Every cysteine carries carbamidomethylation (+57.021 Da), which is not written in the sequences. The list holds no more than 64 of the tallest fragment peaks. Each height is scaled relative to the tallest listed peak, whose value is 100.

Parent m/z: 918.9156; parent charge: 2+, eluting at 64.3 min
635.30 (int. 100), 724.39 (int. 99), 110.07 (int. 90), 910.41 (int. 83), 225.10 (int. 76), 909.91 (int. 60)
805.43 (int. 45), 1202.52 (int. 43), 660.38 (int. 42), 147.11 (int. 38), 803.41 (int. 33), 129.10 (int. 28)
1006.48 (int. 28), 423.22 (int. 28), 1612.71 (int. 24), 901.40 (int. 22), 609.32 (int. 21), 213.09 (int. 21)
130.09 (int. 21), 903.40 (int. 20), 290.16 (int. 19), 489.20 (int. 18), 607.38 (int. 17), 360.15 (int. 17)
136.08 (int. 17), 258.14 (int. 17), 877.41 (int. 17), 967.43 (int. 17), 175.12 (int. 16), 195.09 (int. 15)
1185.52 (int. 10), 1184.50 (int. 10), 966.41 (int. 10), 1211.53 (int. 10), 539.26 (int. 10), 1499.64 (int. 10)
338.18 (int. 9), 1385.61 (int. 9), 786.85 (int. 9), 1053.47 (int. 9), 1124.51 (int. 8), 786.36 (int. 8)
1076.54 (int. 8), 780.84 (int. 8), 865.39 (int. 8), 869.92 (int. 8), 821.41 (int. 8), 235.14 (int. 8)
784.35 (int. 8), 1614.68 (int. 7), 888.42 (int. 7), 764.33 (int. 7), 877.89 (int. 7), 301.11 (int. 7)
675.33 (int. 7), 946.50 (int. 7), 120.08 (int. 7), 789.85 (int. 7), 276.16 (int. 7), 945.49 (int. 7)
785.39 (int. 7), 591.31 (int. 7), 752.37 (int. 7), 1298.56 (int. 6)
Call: HSLNSSSASTTEPDFQ(deam)K - near certain
From protein: Leucine-rich PPR motif-containing protein, mitochondrial (LRPPRC, P42704) | Residues: 1021-1037 | Observed mass: 1835.817 Da | Residues whose order the peaks leave open: H1-S2, S9-T10, P13-D14
Ions assigned: immonium H (110.07), immonium F (120.08), y1-H2O (129.10), y1-NH3 (130.09), y1 (147.11), internal PD (213.09), b2 (225.10), y2-H2O (258.14), y2 (276.16), b3 (338.18), internal PDF (360.15), y3 (423.22), internal EPDF (489.20), b5 (539.26), y5 (635.30), y6 (764.33), b8 (784.35), y7 (865.39), precursor-H2O++ (909.91), precursor-NH3++ (910.41), y9 (1053.47), y10 (1124.51), b12-H2O (1184.50), b12-NH3 (1185.52), b12 (1202.52), y11 (1211.53), y12 (1298.56), y13 (1385.61), y14 (1499.64), y15 (1612.71)

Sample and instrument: The material is from Homo sapiens. The proteins underwent trypsin digestion. These are HCD spectra.